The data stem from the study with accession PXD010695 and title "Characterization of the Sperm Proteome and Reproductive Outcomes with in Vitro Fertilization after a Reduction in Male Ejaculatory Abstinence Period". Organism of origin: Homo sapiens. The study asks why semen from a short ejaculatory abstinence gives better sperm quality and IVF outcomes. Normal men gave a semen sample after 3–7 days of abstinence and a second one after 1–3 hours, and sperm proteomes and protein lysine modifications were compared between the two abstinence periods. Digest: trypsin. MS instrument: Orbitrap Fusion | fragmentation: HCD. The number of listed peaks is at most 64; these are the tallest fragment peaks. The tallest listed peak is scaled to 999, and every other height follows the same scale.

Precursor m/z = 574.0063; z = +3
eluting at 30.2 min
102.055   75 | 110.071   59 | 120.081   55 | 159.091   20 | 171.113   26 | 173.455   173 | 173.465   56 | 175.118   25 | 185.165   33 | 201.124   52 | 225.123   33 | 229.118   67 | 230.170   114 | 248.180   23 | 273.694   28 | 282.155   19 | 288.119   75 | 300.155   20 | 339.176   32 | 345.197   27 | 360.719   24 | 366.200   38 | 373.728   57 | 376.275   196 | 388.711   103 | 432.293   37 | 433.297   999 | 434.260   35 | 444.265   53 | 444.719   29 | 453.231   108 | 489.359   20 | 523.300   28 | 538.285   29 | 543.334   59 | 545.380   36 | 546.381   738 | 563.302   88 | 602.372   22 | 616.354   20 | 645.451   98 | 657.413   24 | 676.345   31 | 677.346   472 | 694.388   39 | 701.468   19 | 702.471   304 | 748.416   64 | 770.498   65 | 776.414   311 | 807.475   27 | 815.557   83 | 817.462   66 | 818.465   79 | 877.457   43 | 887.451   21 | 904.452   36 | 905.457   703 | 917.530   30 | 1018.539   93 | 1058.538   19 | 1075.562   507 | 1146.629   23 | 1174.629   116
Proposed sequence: [+229.1629]-GFENVELGVIGK[+229.1629] [confident]
PTMs: a TMT 6/10/11-plex tag on the N-terminus and a TMT 6/10/11-plex tag on K12
Elemental formula: C73[13C]8H132N16[15N]2O22
Precursor error: -0.1 ppm
Backbone bonds with an ion: 10 of 11
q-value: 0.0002
From protein: Protein FAM177A1 (FAM177A1, Q8N128)
Protein positions: 38-49
Protein's organism: Homo sapiens
Neutral mass: 1718.997 Da
Fragment ions: 376.275 -> y1+ | 433.297 -> y2+ | 546.381 -> y3+ | 273.694 -> y3++ | 645.451 -> y4+ | 702.471 -> y5+ | 815.557 -> y6+ | 434.260 -> b2+ | 563.302 -> b3+ | 677.346 -> b4+ | 776.414 -> b5+ | 905.457 -> b6+ | 1018.539 -> b7+ | 1075.562 -> b8+ | 1174.629 -> b9+ | 887.451 -> b6-H2O+ | 1058.538 -> b8-NH3+ | 748.416 -> a5+ | 877.457 -> a6+ | 1146.629 -> a9+ | 171.113 -> internal LG | 201.124 -> internal VE-CO | 229.118 -> internal VE | 300.155 -> internal ELG | 102.055 -> imm(E) | 120.081 -> imm(F) | 230.170 -> cleaved tag